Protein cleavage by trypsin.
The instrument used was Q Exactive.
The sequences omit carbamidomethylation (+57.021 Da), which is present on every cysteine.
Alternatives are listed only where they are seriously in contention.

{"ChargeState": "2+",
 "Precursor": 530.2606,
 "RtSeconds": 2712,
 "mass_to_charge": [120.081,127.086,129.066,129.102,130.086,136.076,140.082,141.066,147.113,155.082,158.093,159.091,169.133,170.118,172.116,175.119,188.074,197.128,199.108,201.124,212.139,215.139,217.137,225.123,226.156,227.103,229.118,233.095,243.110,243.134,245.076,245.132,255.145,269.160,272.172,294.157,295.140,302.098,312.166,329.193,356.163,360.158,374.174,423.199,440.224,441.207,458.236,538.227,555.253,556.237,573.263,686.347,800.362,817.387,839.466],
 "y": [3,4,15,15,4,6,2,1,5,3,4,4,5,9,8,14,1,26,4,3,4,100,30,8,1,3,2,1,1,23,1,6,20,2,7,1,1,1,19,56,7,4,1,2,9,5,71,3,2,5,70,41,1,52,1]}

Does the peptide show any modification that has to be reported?
No, none.

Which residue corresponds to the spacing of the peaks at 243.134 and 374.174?
gap=131.040; residue=methionine (M); residue mass=131.040

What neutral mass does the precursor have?
M = (m/z − 1.00728) × 2 = 1058.507 Da.

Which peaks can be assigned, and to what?
175.119,y1 +R
272.172,y2 +P
329.193,y3 +G
458.236,y4 +E
573.263,y5 +D
686.347,y6 +I
817.387,y7 +M
243.134,b2 +EI
374.174,b3 +M
158.093,y1-NH3
255.145,y2-NH3
312.166,y3-NH3
440.224,y4-H2O
441.207,y4-NH3
555.253,y5-H2O
556.237,y5-NH3
800.362,y7-NH3
225.123,b2-H2O
356.163,b3-H2O
215.139,a2
127.086,GP-CO internal
155.082,GP internal
201.124,ID-CO internal
217.137,IM-CO internal
229.118,ID internal
245.076,DE internal
245.132,IM internal
302.098,DEG internal
360.158,MID internal

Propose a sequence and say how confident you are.
EIMIDEGPR
Est. probability: 0.99

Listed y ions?
y1, y2, y3, y4, y5, y6 and y7.

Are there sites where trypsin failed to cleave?
Missed cleavages: none.